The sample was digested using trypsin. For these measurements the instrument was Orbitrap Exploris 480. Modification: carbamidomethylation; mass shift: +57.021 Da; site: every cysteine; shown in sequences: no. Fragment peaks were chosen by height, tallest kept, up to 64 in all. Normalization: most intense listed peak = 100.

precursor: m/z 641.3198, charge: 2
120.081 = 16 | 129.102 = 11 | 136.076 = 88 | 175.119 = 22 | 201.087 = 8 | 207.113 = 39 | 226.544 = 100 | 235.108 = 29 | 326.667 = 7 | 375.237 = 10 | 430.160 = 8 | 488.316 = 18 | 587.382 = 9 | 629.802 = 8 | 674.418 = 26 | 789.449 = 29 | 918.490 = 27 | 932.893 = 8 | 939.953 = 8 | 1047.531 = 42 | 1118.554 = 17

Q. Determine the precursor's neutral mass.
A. Taking the proton mass 1.00728 off the m/z and then multiplying by 2 gives 1280.625 Da.

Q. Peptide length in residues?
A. Peptide length = 11 residues.

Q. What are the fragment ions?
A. 175.119 = y1 +R; 375.237 = y3 +VT; 488.316 = y4 +L; 587.382 = y5 +V; 674.418 = y6 +S; 789.449 = y7 +D; 918.490 = y8 +E; 1047.531 = y9 +E; 1118.554 = y10 +A; 235.108 = b2 +YA; 207.113 = a2; 201.087 = int(AE); 136.076 = immonium Y

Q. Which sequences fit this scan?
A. YAEEDSVLVTR
Assignment confidence: 0.99
Also possible: n/a

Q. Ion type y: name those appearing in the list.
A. y1, y3, y4, y5, y6, y7, y8, y9 and y10.

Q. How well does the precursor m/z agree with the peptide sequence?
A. m/z (calc) = 641.3197; error = +0.2 ppm.

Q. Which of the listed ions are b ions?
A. b2.

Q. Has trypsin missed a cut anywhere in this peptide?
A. None present.